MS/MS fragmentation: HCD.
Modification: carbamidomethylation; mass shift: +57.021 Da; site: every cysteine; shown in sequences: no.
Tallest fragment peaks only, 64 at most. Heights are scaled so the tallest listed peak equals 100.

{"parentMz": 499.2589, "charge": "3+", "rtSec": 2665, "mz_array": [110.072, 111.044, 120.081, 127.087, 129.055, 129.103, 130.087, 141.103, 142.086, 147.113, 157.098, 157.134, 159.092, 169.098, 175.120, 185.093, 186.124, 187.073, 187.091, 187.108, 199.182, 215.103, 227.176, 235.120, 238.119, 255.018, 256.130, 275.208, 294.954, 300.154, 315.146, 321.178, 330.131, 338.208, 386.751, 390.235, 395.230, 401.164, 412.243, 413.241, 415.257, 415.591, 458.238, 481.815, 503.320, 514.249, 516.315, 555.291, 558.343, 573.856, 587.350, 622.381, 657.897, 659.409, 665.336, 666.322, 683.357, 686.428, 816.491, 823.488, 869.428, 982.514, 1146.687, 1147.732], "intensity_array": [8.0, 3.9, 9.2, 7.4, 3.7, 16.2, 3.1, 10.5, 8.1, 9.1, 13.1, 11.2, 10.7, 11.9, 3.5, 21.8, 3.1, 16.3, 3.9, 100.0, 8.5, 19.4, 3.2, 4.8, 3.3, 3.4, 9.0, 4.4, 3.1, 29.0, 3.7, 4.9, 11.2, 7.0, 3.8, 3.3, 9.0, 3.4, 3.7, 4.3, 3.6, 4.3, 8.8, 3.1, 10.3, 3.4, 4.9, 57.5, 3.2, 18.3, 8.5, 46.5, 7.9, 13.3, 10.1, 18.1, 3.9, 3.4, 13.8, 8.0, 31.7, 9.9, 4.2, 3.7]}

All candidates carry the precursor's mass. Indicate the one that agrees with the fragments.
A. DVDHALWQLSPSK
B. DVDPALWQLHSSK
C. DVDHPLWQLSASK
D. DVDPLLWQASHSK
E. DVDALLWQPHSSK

Candidate E: DVDALLWQPHSSK. In terms of matched b and y ions, the counts are 3 for A, 5 for B, 3 for C, 4 for D and 10 for E.

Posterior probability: 0.99
Matched peaks:
mz,ion
110.072,imm(H)
129.103,y1-H2O+
130.087,y1-NH3+
147.113,y1+
159.092,imm(W)
187.073,internal DA
187.108,a2+
199.182,internal LL-CO
215.103,b2+
227.176,internal LL
235.120,internal PH
300.154,internal DAL
315.146,internal WQ
321.178,y3+
330.131,b3+
401.164,b4+
413.241,internal DALL
458.238,y4+
514.249,b5+
555.291,y5+
665.336,y6-H2O+
666.322,y6-NH3+
869.428,y7+
982.514,y8+